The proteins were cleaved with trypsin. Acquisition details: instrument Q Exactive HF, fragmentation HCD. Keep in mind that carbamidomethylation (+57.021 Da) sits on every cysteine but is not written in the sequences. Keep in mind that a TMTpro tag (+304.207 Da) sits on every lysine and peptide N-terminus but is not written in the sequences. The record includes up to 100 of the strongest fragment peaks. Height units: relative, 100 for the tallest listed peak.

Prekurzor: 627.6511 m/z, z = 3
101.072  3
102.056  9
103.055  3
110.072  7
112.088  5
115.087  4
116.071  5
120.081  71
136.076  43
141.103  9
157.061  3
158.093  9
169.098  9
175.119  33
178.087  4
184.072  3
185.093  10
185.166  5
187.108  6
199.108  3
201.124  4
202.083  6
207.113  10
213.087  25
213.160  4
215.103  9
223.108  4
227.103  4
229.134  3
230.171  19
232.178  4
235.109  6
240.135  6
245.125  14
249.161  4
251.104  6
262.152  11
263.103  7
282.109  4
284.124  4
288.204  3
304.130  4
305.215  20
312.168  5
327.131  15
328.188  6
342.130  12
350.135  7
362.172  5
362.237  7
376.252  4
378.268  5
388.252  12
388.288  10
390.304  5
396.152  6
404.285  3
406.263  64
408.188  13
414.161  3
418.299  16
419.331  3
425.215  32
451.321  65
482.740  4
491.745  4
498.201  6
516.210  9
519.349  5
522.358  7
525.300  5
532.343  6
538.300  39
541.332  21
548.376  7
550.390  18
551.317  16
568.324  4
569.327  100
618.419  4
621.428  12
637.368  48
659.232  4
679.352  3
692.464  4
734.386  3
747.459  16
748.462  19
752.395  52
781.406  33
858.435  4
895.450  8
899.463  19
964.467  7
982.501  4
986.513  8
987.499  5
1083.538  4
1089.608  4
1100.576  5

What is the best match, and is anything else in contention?
TYPDNSFDVIYSR - 99%

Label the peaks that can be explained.
y1 (175.119), y2 (262.152), y3 (425.215), y4 (538.300), y5 (637.368), y6 (752.395), y7 (899.463), b1 (406.263), b2 (569.327), b4 (781.406), b5 (895.450), y1-NH3 (158.093), y2-NH3 (245.125), y3-NH3 (408.188), y6-H2O (734.386), b2-H2O (551.317), b6-H2O (964.467), a1 (378.268), a2 (541.332), internal NS-H2O (184.072), internal PD-CO (185.093), internal VI-CO (185.166), internal DV-CO (187.108), internal NS (202.083), internal SF-CO (207.113), internal PD (213.087), internal VI (213.160), internal DV (215.103), internal YS-CO (223.108), internal SF (235.109), internal YS (251.104), internal FD (263.103), internal PDN (327.131), internal DVI (328.188), internal SFD (350.135), internal FDV (362.172), internal PDNS (414.161), R-NH3 immonium (112.088), F immonium (120.081), Y immonium (136.076), cleaved tag (305.215)

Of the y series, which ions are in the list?
y1, y2, y3, y4, y5, y6 and y7.